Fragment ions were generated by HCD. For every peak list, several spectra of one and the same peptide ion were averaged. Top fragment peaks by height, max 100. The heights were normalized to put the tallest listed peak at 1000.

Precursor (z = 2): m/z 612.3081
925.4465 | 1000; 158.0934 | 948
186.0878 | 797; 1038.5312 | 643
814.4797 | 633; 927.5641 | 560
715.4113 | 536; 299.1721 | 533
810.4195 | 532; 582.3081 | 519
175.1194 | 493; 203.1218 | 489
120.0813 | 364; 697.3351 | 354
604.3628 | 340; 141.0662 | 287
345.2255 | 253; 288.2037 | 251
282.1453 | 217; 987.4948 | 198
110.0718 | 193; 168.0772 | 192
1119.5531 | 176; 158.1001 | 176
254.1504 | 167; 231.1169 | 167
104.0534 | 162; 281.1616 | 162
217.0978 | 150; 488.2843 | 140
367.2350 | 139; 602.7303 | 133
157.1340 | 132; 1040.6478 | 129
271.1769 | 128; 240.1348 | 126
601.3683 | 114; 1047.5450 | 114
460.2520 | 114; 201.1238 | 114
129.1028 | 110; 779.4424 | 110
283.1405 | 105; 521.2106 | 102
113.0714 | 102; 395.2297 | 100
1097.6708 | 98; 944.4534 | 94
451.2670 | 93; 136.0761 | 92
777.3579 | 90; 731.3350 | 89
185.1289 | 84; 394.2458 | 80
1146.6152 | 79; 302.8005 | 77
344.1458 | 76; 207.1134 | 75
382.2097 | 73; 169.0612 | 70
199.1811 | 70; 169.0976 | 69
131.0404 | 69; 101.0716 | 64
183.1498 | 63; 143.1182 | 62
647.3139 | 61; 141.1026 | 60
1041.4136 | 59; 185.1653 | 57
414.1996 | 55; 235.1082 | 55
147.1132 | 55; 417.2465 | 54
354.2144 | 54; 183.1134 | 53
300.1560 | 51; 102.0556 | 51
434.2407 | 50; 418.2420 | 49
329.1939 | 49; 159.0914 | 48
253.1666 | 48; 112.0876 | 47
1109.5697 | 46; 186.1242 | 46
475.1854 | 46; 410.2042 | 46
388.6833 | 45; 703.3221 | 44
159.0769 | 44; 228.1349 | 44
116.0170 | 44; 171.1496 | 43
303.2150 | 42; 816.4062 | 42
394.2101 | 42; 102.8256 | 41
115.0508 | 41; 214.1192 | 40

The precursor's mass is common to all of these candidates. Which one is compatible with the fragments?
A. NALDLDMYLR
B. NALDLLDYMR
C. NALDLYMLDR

A. Matched b and y ions stand at 12 for A, 9 for B and 9 for C.

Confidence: 99%
What each peak is: y(1) (175.1194) | y(2) (288.2037) | y(3) (451.2670) | y(4) (582.3081) | y(5) (697.3351) | y(6) (810.4195) | y(7) (925.4465) | y(8) (1038.5312) | y(9) (1109.5697) | b(2) (186.0878) | b(3) (299.1721) | b(4) (414.1996) | y(3)-NH3 (434.2407) | b(2)-H2O (168.0772) | b(2)-NH3 (169.0612) | b(3)-H2O (281.1616) | b(3)-NH3 (282.1453) | a(2) (158.0934) | a(3) (271.1769) | int(AL-CO) (157.1340) | int(AL) (185.1289) | int(ALD) (300.1560) | int(DLD) (344.1458) | int(DLDM) (475.1854) | imm M (104.0534) | imm R-NH3 (112.0876) | imm Y (136.0761)